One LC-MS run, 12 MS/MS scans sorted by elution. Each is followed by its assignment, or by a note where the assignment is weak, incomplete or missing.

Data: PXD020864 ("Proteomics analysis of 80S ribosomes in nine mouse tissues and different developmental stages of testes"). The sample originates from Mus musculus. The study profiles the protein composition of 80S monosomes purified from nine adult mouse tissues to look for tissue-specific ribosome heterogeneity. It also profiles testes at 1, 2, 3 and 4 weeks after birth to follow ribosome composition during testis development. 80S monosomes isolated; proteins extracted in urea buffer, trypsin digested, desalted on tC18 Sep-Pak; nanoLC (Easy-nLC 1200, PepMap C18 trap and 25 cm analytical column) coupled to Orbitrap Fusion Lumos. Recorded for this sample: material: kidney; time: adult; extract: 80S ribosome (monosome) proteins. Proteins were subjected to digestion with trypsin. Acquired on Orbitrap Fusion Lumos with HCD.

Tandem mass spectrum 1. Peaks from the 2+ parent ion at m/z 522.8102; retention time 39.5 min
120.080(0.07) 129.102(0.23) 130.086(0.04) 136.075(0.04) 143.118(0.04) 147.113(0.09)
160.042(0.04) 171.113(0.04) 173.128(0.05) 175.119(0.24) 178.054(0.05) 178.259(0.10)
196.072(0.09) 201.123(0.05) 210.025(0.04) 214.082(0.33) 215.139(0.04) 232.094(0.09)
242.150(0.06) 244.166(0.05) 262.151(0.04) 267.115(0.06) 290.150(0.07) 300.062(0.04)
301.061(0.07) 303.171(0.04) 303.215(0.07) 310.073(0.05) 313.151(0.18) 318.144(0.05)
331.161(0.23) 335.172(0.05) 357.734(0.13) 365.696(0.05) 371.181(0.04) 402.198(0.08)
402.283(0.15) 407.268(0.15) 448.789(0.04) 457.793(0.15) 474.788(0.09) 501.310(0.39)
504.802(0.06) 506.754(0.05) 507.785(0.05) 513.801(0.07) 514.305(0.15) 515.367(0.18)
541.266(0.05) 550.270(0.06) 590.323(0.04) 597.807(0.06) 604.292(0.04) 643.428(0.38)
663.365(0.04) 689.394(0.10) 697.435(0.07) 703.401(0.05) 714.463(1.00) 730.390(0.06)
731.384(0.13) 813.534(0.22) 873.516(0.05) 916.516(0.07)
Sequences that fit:
- [Carbamyl]-STVAQLVKR (confidence 0.90)
Formula: C44H81N15O14; Bond coverage: 8 of 8; Residues the ladder does not order: none
Ion assignments:
y1 175.119
y2 303.215
y3 402.283
y4 515.367
y5 643.428
y6 714.463
y6(2+) 357.734
y7 813.534
y7(2+) 407.268
y8(2+) 457.793
b2 232.094
b3 331.161
b4 402.198
y6-NH3 697.435
y8-H2O(2+) 448.789
b2-H2O 214.082
b3-H2O 313.151
a3 303.171
parent-H2O(2+) 513.801
parent-NH3(2+) 514.305
VA-CO internal 143.118
VA internal 171.113
TV-CO internal 173.128
TV internal 201.123
QL internal 242.150

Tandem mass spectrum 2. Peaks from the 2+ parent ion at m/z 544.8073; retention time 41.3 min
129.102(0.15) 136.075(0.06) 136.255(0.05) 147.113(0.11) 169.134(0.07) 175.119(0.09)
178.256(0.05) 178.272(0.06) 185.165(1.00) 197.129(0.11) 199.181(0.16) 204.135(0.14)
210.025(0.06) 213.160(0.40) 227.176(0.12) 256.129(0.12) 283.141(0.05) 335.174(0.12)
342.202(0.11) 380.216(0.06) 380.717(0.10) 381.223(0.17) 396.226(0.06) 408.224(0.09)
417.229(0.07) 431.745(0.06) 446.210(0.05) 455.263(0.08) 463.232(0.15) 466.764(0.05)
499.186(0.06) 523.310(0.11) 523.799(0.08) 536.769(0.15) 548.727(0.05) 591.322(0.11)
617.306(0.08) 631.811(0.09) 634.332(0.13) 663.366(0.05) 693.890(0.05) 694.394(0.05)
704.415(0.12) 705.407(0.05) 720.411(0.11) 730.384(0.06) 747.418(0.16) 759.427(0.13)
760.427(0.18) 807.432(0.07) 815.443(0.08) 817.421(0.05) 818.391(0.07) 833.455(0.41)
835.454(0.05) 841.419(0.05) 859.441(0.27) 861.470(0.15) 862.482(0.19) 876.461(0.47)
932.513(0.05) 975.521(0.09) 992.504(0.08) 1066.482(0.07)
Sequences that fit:
- LVELK[Carbamyl]QMGK (confidence 0.90)
Formula: C47H85N13O14S; Bond coverage: 8 of 8; Residues the ladder does not order: none
Ion assignments:
y1 147.113
y2 204.135
y3 335.174
y4 463.232
y5 634.332
y6 747.418
y7 876.461
y8 975.521
b2 213.160
b3 342.202
y1-H2O 129.102
y4-NH3 446.210
y5-NH3 617.306
y6-NH3 730.384
y7-NH3 859.441
a2 185.165

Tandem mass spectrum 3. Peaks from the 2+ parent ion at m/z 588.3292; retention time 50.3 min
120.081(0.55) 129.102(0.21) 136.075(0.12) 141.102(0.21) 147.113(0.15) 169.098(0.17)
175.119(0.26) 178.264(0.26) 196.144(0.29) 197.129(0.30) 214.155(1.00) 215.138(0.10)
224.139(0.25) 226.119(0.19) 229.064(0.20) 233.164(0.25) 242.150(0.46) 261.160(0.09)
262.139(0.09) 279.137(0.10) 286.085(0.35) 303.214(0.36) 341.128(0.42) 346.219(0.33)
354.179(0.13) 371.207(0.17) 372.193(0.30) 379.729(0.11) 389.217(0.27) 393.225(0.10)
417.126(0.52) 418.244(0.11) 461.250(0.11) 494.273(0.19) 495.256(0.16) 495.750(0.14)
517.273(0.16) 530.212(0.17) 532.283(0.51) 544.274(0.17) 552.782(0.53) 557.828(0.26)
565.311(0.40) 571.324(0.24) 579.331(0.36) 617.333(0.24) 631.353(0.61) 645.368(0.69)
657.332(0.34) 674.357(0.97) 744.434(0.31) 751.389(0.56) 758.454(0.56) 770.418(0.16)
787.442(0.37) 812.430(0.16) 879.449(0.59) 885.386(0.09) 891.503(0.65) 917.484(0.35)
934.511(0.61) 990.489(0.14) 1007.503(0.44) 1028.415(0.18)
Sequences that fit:
- QIFLGGVDK[Carbamyl]R (confidence 0.85)
- none of these (confidence 0.15)
Formula: C52H86N16O15; Bond coverage: 7 of 9; Residues the ladder does not order: Q1-I2, G6-V7
Ion assignments:
y1 175.119
y2 346.219
y3 461.250
y5 617.333
y6 674.357
y7 787.442
y8 934.511
b2 242.150
b3 389.217
y6-NH3 657.332
y7-NH3 770.418
y8-NH3 917.484
b2-H2O 224.139
b3-H2O 371.207
b3-NH3 372.193
b8-H2O 812.430
a2 214.155
imm(F) 120.081

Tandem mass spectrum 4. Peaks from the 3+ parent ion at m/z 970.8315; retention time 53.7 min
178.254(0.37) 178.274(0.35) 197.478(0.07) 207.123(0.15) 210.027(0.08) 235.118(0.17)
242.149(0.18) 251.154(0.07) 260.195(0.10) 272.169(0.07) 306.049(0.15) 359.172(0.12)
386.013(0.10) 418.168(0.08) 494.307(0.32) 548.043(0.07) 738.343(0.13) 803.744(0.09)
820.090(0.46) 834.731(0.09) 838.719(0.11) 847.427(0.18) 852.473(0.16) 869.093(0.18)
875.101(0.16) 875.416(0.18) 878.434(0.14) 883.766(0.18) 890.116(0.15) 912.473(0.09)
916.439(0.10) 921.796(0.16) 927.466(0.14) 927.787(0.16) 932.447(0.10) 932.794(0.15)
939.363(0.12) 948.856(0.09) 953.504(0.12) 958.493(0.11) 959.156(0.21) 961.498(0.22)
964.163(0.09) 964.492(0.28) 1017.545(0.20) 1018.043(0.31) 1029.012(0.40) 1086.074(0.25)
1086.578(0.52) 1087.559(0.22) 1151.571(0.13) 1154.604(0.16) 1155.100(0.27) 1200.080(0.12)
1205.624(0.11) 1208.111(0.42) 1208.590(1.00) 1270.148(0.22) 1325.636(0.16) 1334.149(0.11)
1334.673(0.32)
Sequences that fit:
- IQEETHHLVEAIREEGGQPFN[Deamidated]PHLK with an M+1 precursor (confidence 0.45)
- IQEETHHLVEAIREEGGQPFNPHLK with an M+2 precursor (confidence 0.30)
- IQEETHHLVEAIREEGGQ[Deamidated]PFNPHLK with an M+1 precursor (confidence 0.10)
A deamidated peptide is hard to tell from a heavier isotope of the unmodified one.
Ion assignments for the first candidate:
y2 260.195
y4 494.307
y15(2+) 847.427
y17(2+) 961.498
y18(2+) 1018.043
y19(2+) 1086.578
y20(2+) 1155.100
y21(2+) 1205.624
y22(2+) 1270.148
y23(2+) 1334.673
y23(3+) 890.116
y24(3+) 932.794
b2 242.149
b6 738.343
b7 875.416
b9 1087.559
b18(2+) 1029.012
b21(2+) 1208.590
b23(2+) 1325.636
b16-H2O(2+) 927.466
b21-NH3(2+) 1200.080
parent-H2O(3+) 964.492
PH-CO internal 207.123
PH internal 235.118

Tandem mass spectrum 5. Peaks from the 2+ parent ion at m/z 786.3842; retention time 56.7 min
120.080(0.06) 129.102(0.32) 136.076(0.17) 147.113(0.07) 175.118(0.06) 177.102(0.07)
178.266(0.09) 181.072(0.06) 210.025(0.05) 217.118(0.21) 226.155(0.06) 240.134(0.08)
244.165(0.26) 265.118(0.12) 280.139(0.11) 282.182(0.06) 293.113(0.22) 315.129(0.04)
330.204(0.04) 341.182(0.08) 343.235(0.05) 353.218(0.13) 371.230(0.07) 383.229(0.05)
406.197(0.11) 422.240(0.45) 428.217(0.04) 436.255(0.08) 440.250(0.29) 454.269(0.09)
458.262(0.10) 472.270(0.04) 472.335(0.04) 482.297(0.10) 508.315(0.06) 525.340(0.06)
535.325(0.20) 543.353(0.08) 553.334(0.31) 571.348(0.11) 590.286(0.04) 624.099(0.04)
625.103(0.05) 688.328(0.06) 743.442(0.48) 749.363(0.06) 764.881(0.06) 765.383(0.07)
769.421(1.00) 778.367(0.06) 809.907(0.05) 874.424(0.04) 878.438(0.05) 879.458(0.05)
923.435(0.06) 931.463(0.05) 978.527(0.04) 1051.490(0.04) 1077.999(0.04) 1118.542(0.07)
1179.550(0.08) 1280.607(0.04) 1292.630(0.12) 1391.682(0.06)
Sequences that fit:
- [Carbamyl]-HVLQQFADNDVSR (confidence 0.40)
- none of these (confidence 0.60)
Ion assignments:
y1 175.118
y5 590.286
y8 923.435
y9 1051.490
y10 1179.550
y11 1292.630
y12 1391.682
b1 181.072
b2 280.139
imm(F) 120.080

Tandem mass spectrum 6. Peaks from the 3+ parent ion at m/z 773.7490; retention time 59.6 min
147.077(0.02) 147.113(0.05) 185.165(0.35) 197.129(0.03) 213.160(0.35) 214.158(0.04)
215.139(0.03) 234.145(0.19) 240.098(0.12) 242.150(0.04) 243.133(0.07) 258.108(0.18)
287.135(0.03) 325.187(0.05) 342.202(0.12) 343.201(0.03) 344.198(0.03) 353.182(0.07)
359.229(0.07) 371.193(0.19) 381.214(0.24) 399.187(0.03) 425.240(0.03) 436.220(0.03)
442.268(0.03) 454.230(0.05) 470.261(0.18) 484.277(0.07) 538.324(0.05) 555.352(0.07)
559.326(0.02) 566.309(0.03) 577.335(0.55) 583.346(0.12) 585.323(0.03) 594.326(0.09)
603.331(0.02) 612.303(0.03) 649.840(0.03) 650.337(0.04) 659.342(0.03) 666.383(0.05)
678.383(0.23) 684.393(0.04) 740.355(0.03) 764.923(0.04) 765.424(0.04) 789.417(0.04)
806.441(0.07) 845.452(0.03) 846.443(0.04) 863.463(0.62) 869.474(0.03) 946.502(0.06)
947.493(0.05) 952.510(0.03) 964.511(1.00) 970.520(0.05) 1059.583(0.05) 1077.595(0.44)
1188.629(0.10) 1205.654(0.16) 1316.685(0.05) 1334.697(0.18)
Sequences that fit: unidentified

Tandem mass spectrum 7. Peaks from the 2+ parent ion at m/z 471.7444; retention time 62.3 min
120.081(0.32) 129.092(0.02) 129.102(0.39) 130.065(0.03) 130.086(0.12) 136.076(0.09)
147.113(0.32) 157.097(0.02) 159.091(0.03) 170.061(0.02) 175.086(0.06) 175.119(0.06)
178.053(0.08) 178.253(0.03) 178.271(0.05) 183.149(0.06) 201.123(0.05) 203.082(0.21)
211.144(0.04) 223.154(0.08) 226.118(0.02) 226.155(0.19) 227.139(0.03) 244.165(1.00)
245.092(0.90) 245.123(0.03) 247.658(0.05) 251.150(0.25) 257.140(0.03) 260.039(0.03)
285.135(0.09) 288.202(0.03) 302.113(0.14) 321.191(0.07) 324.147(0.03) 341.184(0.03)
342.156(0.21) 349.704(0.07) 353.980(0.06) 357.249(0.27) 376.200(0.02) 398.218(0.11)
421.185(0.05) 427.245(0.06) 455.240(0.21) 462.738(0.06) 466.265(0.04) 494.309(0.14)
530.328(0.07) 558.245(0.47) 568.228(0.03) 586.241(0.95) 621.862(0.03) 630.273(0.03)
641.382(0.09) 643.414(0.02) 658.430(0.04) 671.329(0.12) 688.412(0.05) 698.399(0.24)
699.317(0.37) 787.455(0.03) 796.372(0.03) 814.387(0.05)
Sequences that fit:
- FN[Ammonia-loss]GFHLPK (confidence 0.75)
- none of these (confidence 0.25)
Ion assignments:
y1 147.113
y2 244.165
y3 357.249
y4 494.309
y4(2+) 247.658
y5 641.382
y5(2+) 321.191
y6 698.399
y6(2+) 349.704
b2 245.092
b3 302.113
b5 586.241
b7 796.372
y1-H2O 129.102
y1-NH3 130.086
y2-H2O 226.155
y2-NH3 227.139
b5-H2O 568.228
a5 558.245
parent-H2O(2+) 462.738
LP-CO internal 183.149
LP internal 211.144
HL-CO internal 223.154
HL internal 251.150
FH-CO internal 257.140
FH internal 285.135
GFH internal 342.156
FHL internal 398.218
GFHL internal 455.240
imm(F) 120.081

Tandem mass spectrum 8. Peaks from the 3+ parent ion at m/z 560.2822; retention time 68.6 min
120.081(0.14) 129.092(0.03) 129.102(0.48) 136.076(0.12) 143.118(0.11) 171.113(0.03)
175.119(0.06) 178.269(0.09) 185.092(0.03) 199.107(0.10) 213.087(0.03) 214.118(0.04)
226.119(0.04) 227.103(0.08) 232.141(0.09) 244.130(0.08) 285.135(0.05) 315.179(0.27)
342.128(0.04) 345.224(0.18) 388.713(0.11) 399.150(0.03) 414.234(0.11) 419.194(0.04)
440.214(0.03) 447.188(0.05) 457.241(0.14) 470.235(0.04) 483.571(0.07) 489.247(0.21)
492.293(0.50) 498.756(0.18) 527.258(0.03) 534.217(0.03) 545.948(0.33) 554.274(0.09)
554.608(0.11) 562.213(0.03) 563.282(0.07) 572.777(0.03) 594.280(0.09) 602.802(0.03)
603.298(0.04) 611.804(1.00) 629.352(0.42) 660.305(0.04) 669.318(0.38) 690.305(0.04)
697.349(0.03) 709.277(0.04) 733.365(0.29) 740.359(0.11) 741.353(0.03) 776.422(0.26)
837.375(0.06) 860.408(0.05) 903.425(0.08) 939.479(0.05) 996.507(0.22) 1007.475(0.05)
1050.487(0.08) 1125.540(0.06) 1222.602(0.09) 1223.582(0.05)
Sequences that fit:
- [Carbamyl]-GIKDPEGYFHFIGR (confidence 0.85)
- none of these (confidence 0.15)
Formula: C78H111N21O21; Bond coverage: 12 of 13; Residues the ladder does not order: G1-I2
Ion assignments:
y1 175.119
y2 232.141
y3 345.224
y4 492.293
y5 629.352
y5(2+) 315.179
y6 776.422
y6(2+) 388.713
y7 939.479
y8 996.507
y8(2+) 498.756
y9 1125.540
y9(2+) 563.282
y10 1222.602
y10(2+) 611.804
y11(2+) 669.318
y12(2+) 733.365
y12(3+) 489.247
b2 214.118
b4 457.241
b7 740.359
b8 903.425
b9 1050.487
b10(2+) 594.280
y10-H2O(2+) 602.802
b4-NH3 440.214
parent-H2O(3+) 554.274
parent-NH3(3+) 554.608
IG-CO internal 143.118
IG internal 171.113
DP-CO internal 185.092
PE-CO internal 199.107
DP internal 213.087
PE internal 227.103
KD internal 244.130
FH internal 285.135
DPE internal 342.128
DPEG internal 399.150
PEGY internal 447.188
imm(F) 120.081
imm(Y) 136.076
y10-H2O(2+) M+1 603.298

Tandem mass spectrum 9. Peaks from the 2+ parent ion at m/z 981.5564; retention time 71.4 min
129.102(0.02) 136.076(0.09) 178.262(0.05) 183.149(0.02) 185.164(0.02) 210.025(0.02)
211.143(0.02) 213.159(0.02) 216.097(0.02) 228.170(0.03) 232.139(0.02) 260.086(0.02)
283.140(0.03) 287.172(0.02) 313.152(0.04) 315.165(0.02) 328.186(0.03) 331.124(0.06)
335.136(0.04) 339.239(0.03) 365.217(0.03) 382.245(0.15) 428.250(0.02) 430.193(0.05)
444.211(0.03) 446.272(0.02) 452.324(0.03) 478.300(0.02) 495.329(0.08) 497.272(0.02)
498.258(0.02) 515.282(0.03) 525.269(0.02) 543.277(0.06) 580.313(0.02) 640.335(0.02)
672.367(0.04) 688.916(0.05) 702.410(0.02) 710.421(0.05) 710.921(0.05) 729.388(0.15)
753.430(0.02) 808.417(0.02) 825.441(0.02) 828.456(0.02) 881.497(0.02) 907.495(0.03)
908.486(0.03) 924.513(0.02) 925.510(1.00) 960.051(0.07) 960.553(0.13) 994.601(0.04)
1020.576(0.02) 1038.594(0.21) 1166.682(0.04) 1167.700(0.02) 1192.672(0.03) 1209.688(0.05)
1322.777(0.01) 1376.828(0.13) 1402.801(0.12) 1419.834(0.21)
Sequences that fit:
- VLDSGAPIK[Carbamyl]IPVGPETLGR (confidence 0.90)
Formula: C87H148N24O27; Bond coverage: 12 of 18; Residues the ladder does not order: V1-L2, S4-A6, P14-E15, T16-L17, G18-R19
Ion assignments:
y2 232.139
y4 446.272
y6 672.367
y7 729.388
y8 828.456
y9 925.510
y10 1038.594
y11 1209.688
y12 1322.777
y13 1419.834
y13(2+) 710.421
b2 213.159
b3 328.186
b6 543.277
b7 640.335
b9 924.513
y9-NH3 908.486
y11-NH3 1192.672
y13-NH3 1402.801
b6-H2O 525.269
b9-NH3 907.495
b10-NH3 1020.576
a2 185.164
a6 515.282
PI-CO internal 183.149
PI internal 211.143
SGA internal 216.097
DSG internal 260.086
SGAP internal 313.152
DSGA internal 331.124
PIK[Carbamyl] internal 382.245
PIK[Carbamyl]I internal 495.329
PETLG internal 498.258
y13(2+) M+1 710.921

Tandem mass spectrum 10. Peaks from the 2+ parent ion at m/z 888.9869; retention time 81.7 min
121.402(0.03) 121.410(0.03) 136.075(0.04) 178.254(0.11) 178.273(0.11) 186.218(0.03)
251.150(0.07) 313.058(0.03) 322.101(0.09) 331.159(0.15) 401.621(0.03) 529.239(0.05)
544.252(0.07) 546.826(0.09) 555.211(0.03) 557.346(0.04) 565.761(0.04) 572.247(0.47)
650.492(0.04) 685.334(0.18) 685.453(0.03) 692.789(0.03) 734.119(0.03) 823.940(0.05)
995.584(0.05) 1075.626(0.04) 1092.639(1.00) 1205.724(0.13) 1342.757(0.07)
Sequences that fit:
- [Carbamyl]-DYLHLPPEIVPATLR (confidence 0.35)
- none of these (confidence 0.65)
Ion assignments:
y5 557.346
y9 995.584
y10 1092.639
y10(2+) 546.826
y11 1205.724
b2 322.101
b4 572.247
b5 685.334
y10-NH3 1075.626
a4 544.252
LH internal 251.150
imm(Y) 136.075

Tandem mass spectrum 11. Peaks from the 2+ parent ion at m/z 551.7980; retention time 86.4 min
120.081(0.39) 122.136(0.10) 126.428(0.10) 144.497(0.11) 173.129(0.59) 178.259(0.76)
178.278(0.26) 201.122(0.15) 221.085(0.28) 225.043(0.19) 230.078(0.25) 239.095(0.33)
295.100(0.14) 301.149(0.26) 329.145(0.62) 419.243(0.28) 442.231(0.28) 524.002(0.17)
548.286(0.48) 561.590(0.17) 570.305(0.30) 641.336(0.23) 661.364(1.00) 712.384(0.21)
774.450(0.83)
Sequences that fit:
- [Carbamyl]-ADVLLEPFR (confidence 0.85)
- none of these (confidence 0.15)
Formula: C50H79N13O15; Bond coverage: 5 of 8; Residues the ladder does not order: A1-D2, P7-R9
Ion assignments:
y3 419.243
y4 548.286
y5 661.364
y6 774.450
b2 230.078
b3 329.145
b4 442.231
a3 301.149
imm(F) 120.081

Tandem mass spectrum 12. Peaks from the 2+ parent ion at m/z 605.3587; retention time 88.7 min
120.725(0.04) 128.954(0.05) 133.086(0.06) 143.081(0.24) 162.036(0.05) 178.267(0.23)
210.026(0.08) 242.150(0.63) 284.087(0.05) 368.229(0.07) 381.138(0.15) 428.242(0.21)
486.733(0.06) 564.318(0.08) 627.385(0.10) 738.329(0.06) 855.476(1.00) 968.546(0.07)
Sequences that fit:
- LQPGSVPKINR with an M+1 precursor (confidence 0.60)
- none of these (confidence 0.40)
Ion assignments:
y5 627.385
b2 242.150
b6-H2O 564.318